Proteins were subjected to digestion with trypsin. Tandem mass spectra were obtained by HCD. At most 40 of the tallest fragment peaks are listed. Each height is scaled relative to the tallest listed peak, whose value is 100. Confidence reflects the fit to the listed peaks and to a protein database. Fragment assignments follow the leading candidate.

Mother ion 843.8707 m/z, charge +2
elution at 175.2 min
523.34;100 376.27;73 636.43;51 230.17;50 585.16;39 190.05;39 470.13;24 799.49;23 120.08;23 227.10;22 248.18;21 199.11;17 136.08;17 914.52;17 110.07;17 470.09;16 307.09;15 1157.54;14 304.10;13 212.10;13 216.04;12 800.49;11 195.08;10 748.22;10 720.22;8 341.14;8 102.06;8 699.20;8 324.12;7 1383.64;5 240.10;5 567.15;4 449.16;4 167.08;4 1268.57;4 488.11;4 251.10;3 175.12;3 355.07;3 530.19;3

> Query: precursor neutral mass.
1685.727 Da, i.e. (m/z − 1.00728) × 2.

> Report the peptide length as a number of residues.
It has 10 residues.

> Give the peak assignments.
376.27 (y1 +K[TMT6plex]); 523.34 (y2 +F); 636.43 (y3 +L); 799.49 (y4 +Y); 914.52 (y5 +D); 1157.54 (y6 +Y[Phospho]); 1383.64 (y8 +PE); 190.05 (b1 +[Acetyl]-M[Oxidation]); 304.10 (b2 +N); 530.19 (b4 +PE); 1268.57 (y7-H2O); 240.10 (b2-CH4SO); 199.11 (internal PE-CO); 212.10 (internal NP); 227.10 (internal PE); 341.14 (internal NPE); 470.09 (internal EY[Phospho]D-H2O); 470.13 (internal PEY[Phospho]); 488.11 (internal EY[Phospho]D); 585.16 (internal PEY[Phospho]D); 748.22 (internal PEY[Phospho]DY); 102.06 (immonium E); 120.08 (immonium F); 136.08 (immonium Y); 216.04 (immonium Y(ph)); 230.17 (intact tag)

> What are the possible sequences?
1. [Acetyl]-M[Oxidation]NPEY[Phospho]DYLFK[TMT6plex] (confidence 0.99)

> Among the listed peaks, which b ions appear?
b1, b2 and b4.